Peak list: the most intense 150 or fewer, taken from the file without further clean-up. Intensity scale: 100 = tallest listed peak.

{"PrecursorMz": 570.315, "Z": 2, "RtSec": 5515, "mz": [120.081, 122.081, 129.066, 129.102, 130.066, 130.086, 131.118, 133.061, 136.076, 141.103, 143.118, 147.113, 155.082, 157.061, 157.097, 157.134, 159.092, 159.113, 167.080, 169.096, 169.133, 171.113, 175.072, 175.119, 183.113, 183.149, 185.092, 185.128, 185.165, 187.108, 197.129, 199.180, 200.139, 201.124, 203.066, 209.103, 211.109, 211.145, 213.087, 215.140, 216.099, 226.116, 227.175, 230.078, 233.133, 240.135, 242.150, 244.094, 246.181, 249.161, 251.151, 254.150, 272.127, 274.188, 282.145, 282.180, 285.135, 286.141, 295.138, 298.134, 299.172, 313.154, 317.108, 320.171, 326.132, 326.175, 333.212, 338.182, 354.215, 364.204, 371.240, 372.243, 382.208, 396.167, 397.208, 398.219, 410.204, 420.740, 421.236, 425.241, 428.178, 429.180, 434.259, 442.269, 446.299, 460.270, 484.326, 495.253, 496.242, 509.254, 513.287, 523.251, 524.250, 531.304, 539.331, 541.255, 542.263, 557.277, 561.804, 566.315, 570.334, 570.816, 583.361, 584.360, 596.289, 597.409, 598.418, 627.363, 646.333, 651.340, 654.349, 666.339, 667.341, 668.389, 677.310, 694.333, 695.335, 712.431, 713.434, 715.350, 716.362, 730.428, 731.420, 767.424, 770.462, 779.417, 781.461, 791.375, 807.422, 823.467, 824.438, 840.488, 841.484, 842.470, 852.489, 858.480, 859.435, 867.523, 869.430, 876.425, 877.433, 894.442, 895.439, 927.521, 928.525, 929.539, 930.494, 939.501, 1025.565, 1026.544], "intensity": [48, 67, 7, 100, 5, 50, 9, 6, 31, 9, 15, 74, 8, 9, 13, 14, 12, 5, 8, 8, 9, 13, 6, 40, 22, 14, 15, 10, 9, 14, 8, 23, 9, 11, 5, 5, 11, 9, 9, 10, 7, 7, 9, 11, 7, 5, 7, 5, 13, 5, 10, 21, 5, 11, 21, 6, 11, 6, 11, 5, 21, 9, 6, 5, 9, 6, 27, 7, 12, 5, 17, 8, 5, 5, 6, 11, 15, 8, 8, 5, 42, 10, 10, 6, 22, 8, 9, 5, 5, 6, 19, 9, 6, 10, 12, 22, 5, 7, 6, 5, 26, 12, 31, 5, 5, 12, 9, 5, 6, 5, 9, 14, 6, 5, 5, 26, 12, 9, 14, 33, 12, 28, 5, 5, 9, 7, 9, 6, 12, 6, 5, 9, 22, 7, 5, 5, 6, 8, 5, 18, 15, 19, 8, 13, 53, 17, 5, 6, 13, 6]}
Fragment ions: y(1)-H2O 129.10 | y(1) 147.11 | y(1)-NH3 130.09 | immonium F 120.08 | y(5) 583.36 | y(6) 730.43 | y(3) 333.21 | b(6) 694.33 | y(4) 446.30 | b(3) 282.15 | a(3) 254.15 | internal GLQ 299.17 | b(8) 894.44 | b(8)-H2O 876.43 | b(4) 410.20 | b(8)-H2O iso1 877.43 | a(6) 666.34 | y(2) 246.18 | b(6) iso1 695.34 | b(7) 807.42 | internal FHL 398.22 | y(7)-H2O 840.49 | y(7)-NH3²⁺ 421.24 | y(7)-H2O²⁺ 420.74 | b(8) iso1 895.44 | a(7) 779.42 | b(5) 557.28 | internal HLS 338.18 | a(6) iso1 667.34 | precursor-NH3²⁺ 561.80 | y(7) 858.48 | y(5) iso1 584.36 | a(4) 382.21 | internal HLS-H2O 320.17 | b(6)-NH3 677.31
Peptide candidates:
1. [Gln->pyro-Glu]-QGLQFHLSVK (confidence 99%)
Modifications: cyclisation to pyroglutamate on the N-terminus; Bond coverage: 7 of 9; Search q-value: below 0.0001; Taxon: Cupriavidus metallidurans; Observed mass: 1138.615 Da; Order taken from the database: Q1-L3

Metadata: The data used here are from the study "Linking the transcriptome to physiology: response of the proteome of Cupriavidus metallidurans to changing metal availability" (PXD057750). Organism(s): Cupriavidus metallidurans CH34. Conditions of this sample: medium: Tris-buffered mineral salt medium with sodium gluconate. Protease used: trypsin. Spectra were acquired by HCD fragmentation; the instrument was Orbitrap Exploris 480.